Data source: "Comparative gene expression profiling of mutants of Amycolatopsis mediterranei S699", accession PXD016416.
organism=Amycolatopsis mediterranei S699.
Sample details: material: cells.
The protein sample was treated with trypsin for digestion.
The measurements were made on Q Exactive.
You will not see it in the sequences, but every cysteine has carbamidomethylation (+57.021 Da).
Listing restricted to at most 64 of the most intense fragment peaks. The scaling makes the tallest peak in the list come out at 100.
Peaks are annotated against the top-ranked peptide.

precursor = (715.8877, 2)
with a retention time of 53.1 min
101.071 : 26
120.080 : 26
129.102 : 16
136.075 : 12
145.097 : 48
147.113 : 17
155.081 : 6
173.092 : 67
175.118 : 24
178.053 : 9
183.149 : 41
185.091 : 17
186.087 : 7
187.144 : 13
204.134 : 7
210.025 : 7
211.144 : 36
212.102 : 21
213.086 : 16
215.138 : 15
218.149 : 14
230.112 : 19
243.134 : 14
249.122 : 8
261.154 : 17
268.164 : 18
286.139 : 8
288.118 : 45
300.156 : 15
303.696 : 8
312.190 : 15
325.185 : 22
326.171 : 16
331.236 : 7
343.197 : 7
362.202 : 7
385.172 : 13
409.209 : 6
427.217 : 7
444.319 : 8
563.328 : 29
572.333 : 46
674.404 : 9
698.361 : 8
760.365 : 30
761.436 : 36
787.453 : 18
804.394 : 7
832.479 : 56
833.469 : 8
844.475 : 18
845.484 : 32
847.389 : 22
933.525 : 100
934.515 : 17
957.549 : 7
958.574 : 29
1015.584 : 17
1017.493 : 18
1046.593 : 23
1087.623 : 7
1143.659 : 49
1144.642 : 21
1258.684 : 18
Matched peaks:
147.113 y1 +K
218.149 y2 +A
331.236 y3 +L
444.319 y4 +L
674.404 y6 +TE
761.436 y7 +S
832.479 y8 +A
933.525 y9 +T
1046.593 y10 +L
1143.659 y11 +P
572.333 y11++
1258.684 y12 +D
173.092 b2 +TA
288.118 b3 +D
385.172 b4 +P
129.102 y1-H2O
563.328 y11-H2O++
155.081 b2-H2O
145.097 a2
183.149 PL-CO internal
185.091 DP-CO internal
187.144 LT-CO internal
211.144 PL internal
213.086 DP internal
215.138 LT internal
243.134 EL internal
312.190 PLT internal
326.171 DPL internal
427.217 DPLT internal
Assignment: TADPLTASTELLAK
Confidence: secure, 99%
Chemical formula: C62H107N15O23
Precursor error: -3.9 ppm
Intensity explained: 60%
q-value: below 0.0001
Protein's organism: Amycolatopsis mediterranei
Precursor neutral mass: 1429.761 Da